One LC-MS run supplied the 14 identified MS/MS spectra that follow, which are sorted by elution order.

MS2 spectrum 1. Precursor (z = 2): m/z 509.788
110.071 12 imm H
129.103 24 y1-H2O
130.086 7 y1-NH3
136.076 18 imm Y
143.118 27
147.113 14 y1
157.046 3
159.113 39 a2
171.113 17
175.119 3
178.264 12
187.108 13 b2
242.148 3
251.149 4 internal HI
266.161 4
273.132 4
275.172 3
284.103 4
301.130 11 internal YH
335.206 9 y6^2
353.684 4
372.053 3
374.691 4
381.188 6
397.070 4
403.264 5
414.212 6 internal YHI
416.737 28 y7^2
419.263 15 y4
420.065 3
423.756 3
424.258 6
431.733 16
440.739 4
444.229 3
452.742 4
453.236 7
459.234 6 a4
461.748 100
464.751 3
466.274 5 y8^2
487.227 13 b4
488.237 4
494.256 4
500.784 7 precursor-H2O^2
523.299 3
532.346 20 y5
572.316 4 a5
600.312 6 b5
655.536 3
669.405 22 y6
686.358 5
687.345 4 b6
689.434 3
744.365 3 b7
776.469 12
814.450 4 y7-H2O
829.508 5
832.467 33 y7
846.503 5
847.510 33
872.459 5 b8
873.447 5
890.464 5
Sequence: SVYHISGKK [high, 99%]
Modified residues: none
Protein: Structural maintenance of chromosomes protein 4 (SMC4, Q9NTJ3)
Residues: 195-203
Protein's organism: Homo sapiens
Measured neutral mass: 1017.561 Da

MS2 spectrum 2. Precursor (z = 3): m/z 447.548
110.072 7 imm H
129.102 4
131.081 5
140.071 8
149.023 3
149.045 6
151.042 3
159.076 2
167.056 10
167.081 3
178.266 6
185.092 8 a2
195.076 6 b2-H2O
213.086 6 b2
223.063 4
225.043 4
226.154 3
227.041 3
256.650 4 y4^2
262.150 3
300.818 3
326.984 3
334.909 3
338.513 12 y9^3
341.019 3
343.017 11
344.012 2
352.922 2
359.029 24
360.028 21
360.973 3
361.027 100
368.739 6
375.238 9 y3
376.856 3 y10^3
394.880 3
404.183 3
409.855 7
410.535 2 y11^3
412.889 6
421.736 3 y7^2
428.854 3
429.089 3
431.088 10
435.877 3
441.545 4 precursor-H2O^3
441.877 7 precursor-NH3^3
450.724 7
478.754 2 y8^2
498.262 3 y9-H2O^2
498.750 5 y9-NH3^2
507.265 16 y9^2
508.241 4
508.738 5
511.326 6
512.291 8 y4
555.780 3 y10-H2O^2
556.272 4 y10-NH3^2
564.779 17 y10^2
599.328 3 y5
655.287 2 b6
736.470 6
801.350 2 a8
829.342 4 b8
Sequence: [-17.0265]-QTDGNRSSHSRL [high, 99%]
Modified residues: cyclisation to pyroglutamate on the N-terminus
Protein: BH3-interacting domain death agonist (BID, P55957)
Residues: 58-69
Protein's organism: Homo sapiens
Measured neutral mass: 1339.622 Da

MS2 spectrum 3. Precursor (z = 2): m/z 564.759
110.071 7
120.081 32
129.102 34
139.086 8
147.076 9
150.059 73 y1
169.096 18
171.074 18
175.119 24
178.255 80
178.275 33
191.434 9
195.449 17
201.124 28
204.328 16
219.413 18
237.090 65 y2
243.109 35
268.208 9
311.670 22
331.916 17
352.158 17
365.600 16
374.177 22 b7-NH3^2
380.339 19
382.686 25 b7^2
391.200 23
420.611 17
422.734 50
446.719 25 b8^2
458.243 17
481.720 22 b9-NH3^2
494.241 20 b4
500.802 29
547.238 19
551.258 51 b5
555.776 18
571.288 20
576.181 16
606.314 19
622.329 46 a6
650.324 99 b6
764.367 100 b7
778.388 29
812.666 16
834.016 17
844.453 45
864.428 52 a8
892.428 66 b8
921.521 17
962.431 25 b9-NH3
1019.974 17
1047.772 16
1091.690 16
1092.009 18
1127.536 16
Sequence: SRYSGVNQSM [high, 99%]
Modified residues: none
Protein: ATPase family AAA domain-containing protein 2 (ATAD2, Q6PL18)
Residues: 162-171
Protein's organism: Homo sapiens
Measured neutral mass: 1127.503 Da

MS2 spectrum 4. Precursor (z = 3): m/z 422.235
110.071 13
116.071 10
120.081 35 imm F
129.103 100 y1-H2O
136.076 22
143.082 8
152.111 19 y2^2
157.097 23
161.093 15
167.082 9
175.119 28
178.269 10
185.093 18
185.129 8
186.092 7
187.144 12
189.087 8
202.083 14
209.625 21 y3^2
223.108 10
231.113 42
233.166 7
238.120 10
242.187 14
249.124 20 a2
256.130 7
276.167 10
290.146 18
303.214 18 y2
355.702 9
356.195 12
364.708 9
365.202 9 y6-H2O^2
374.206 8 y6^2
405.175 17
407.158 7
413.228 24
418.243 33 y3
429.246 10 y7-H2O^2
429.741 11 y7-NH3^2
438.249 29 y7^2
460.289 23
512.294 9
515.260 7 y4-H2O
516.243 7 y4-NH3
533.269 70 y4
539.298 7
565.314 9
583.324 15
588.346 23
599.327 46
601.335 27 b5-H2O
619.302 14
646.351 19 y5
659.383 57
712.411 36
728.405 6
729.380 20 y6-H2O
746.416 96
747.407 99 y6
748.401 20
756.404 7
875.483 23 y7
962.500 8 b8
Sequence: EFIKTIDDRK [fairly high, 95%]
Modified residues: none
Protein: GTPase-activating protein and VPS9 domain-containing protein 1 (GAPVD1, Q14C86)
Residues: 1469-1478
Protein's organism: Homo sapiens
Measured neutral mass: 1263.683 Da

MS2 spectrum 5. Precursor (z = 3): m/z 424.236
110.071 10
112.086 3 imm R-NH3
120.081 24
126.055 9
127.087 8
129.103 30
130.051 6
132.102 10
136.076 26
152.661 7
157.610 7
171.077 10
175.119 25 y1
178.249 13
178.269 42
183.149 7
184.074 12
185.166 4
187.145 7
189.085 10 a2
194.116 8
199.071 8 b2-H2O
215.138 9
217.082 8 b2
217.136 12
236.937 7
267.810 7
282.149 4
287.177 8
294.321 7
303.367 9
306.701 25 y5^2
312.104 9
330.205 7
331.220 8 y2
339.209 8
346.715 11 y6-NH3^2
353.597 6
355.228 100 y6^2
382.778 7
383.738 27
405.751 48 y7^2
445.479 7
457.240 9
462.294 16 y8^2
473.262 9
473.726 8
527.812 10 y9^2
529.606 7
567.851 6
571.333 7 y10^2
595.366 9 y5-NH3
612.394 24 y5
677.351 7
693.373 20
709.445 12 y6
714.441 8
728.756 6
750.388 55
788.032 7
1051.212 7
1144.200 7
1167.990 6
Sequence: ESMLTPPIARR [high, 99%]
Modified residues: none
Protein: Fanconi anemia group D2 protein (FANCD2, Q9BXW9)
Residues: 977-987
Protein's organism: Homo sapiens
Measured neutral mass: 1269.686 Da

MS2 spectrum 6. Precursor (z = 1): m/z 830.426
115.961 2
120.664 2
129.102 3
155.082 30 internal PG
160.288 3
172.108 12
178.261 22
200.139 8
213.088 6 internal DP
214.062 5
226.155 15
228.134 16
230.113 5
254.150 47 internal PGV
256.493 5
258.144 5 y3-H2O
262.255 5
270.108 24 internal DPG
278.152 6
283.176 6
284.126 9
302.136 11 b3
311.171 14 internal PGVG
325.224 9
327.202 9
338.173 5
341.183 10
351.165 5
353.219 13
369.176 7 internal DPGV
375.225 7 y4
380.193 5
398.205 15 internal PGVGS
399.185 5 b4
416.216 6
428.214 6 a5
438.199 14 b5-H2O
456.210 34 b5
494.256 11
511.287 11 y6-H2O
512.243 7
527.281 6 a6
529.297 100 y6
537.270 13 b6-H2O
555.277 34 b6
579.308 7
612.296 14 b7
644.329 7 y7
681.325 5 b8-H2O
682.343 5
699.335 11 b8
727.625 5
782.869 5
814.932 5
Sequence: VSDPGVGSI [high, 99%]
Modified residues: none
Protein: Ataxin-2-like protein (ATXN2L, Q8WWM7)
Residues: 484-492
Protein's organism: Homo sapiens
Measured neutral mass: 829.419 Da

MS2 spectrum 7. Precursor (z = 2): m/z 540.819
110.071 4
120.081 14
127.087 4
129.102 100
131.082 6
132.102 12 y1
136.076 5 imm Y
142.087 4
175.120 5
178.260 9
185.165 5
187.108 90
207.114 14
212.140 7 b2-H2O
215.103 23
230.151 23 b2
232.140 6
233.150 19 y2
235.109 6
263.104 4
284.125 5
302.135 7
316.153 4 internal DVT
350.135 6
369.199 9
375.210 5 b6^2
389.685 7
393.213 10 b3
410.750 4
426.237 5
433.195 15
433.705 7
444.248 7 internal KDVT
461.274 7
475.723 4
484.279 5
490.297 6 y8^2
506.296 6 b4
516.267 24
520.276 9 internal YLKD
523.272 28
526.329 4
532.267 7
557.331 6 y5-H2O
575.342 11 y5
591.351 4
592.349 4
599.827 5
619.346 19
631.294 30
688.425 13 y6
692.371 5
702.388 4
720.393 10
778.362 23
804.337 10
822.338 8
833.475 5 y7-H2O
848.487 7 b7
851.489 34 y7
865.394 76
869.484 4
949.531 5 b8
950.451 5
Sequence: TKYLKDVTL [high, 99%]
Modified residues: none
Protein: Large ribosomal subunit protein uL22 (RPL17, P18621)
Residues: 45-53
Protein's organism: Homo sapiens
Measured neutral mass: 1079.623 Da
Probable co-eluting peptide: DVSFDFHGR (2+), giving y1 175.120, b2 215.103, y2 232.140, b3 302.135, y3 369.199, y4 516.267, y5 631.294, y6 778.362, y7 865.394

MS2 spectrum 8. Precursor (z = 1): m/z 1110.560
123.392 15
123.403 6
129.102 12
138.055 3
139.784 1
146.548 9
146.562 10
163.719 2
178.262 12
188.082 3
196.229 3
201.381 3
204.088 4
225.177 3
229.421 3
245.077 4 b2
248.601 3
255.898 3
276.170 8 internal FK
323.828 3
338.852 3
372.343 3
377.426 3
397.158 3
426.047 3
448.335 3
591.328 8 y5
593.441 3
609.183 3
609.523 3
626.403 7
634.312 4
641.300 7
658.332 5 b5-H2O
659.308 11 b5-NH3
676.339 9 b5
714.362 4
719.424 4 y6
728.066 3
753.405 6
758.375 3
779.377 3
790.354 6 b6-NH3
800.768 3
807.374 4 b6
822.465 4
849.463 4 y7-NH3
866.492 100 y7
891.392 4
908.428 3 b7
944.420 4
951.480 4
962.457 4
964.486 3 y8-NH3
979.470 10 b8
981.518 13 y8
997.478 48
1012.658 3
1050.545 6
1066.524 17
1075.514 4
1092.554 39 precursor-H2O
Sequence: EDFKRMTAL [high, 99%]
Modified residues: none
Protein: Carnitine O-palmitoyltransferase 1, liver isoform (CPT1A, P50416)
Residues: 197-205
Protein's organism: Homo sapiens
Measured neutral mass: 1109.553 Da

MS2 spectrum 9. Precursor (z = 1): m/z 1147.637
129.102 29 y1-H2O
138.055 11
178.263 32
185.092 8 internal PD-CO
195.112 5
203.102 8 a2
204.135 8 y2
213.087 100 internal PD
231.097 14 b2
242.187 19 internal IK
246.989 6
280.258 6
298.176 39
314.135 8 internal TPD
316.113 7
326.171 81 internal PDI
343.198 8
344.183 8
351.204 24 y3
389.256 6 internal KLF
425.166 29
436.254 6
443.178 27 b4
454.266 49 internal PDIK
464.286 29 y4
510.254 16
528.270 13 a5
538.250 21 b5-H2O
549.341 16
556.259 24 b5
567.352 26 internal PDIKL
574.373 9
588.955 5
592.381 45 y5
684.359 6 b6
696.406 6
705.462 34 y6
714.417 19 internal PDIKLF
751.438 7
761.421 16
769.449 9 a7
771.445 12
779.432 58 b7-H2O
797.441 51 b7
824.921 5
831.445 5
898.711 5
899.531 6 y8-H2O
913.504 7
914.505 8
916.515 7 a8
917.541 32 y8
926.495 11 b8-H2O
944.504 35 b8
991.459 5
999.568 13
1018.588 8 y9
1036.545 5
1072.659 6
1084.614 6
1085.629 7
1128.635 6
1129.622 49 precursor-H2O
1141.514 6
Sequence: ETPDIKLFGK [high, 99%]
Modified residues: none
Protein: Small ribosomal subunit protein uS7 (RPS5, P46782)
Residues: 13-22
Protein's organism: Homo sapiens
Measured neutral mass: 1146.630 Da

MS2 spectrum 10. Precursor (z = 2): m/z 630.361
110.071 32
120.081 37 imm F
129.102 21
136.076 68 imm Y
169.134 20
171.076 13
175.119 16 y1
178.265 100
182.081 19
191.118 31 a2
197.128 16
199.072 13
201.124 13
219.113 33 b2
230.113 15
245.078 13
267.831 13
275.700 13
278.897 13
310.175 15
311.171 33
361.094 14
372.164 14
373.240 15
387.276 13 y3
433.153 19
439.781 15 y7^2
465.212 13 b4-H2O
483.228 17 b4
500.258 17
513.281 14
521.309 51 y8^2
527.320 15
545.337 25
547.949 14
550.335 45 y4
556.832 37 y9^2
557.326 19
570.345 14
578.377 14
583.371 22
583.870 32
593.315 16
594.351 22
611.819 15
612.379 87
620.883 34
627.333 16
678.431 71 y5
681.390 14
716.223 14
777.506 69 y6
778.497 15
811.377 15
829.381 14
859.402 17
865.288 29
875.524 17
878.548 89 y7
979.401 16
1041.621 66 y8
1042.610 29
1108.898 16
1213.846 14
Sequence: FAYTVKYVLR [high, 99%]
Modified residues: none
Protein: Ubiquitin-conjugating enzyme E2 J2 (UBE2J2, Q8N2K1)
Residues: 245-254
Protein's organism: Homo sapiens
Measured neutral mass: 1258.707 Da

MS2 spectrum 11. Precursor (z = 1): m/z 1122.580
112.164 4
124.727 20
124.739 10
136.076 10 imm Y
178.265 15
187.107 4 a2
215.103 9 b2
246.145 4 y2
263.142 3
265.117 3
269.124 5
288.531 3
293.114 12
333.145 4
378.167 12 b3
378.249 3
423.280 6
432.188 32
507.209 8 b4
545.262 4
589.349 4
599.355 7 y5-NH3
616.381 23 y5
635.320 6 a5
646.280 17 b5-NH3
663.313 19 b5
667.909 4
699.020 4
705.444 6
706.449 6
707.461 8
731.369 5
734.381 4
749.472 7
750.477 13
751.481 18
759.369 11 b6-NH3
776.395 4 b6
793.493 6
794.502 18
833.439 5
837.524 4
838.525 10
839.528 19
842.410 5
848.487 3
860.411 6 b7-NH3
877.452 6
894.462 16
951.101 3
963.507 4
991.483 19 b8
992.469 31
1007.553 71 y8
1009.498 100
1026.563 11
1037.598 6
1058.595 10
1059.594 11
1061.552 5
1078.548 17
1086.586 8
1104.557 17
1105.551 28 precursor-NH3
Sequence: DVYERLTNL [high, 99%]
Modified residues: none
Protein: Histone deacetylase complex subunit SAP130 (SAP130, Q9H0E3)
Residues: 964-972
Protein's organism: Homo sapiens
Measured neutral mass: 1121.573 Da

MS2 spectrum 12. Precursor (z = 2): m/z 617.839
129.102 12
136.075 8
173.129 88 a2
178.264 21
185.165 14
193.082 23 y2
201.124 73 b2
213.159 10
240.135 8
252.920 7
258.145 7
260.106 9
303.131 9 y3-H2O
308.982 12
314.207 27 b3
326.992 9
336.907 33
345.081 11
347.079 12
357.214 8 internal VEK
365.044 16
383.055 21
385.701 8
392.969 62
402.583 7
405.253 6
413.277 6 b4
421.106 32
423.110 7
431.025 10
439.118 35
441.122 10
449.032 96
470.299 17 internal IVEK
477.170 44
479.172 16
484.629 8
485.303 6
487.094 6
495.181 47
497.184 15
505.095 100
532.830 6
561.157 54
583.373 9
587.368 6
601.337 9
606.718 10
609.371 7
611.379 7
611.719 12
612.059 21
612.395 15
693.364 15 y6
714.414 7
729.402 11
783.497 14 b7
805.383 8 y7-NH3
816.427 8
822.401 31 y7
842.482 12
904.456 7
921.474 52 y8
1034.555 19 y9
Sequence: SLIVEKIMQSS [high, 99%]
Modified residues: none
Protein: 60 kDa heat shock protein, mitochondrial (HSPD1, P10809)
Residues: 488-498
Protein's organism: Homo sapiens
Measured neutral mass: 1233.663 Da

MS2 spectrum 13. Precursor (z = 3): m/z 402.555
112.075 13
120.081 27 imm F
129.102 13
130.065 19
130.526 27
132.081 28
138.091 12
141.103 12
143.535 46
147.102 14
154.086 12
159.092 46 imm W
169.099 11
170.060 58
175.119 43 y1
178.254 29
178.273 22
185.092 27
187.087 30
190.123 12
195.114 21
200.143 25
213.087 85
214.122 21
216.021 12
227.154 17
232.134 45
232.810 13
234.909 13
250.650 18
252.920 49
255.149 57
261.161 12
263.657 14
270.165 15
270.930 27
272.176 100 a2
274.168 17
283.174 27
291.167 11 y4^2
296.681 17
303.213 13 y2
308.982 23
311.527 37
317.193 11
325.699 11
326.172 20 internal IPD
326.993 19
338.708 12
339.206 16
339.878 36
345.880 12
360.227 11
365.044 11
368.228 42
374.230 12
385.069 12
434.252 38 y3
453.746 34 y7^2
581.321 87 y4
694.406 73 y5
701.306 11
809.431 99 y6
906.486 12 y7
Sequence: WIPDLFMKR [high, 99%]
Modified residues: none
Protein: Ribonucleoside-diphosphate reductase large subunit (RRM1, P23921)
Residues: 333-341
Protein's organism: Homo sapiens
Measured neutral mass: 1204.643 Da

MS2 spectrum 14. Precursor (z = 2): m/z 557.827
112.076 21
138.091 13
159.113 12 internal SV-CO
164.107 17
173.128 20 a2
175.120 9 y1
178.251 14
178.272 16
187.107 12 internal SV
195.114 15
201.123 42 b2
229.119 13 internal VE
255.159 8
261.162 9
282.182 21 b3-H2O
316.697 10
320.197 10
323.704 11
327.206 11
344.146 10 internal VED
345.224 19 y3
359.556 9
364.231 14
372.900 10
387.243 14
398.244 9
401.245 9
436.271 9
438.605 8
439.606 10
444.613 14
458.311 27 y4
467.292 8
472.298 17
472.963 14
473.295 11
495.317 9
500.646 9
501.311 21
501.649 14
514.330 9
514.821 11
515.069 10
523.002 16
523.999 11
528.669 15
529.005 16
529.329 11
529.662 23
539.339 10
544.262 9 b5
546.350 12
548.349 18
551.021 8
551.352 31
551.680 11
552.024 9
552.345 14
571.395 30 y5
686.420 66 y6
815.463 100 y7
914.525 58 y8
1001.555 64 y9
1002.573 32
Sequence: LSVEDILAVR [high, 99%]
Modified residues: none
Protein: Cyclin-F (CCNF, P41002)
Residues: 47-56
Protein's organism: Homo sapiens
Measured neutral mass: 1113.639 Da

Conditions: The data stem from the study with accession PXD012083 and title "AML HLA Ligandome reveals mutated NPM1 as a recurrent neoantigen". Source species: Homo sapiens. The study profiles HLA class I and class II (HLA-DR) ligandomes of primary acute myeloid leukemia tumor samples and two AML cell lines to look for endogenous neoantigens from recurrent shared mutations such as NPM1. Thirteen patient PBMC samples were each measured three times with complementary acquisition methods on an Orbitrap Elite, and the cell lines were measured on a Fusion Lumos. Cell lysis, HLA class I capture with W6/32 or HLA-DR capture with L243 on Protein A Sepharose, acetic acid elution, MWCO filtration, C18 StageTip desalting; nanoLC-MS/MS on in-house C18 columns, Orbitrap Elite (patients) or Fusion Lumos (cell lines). Experimental condition: clinical group: acute myeloid leukemia; extract: HLA-bound peptides (immunoprecipitation). Prep note: protease digestion skipped. Ion dissociation was performed by HCD.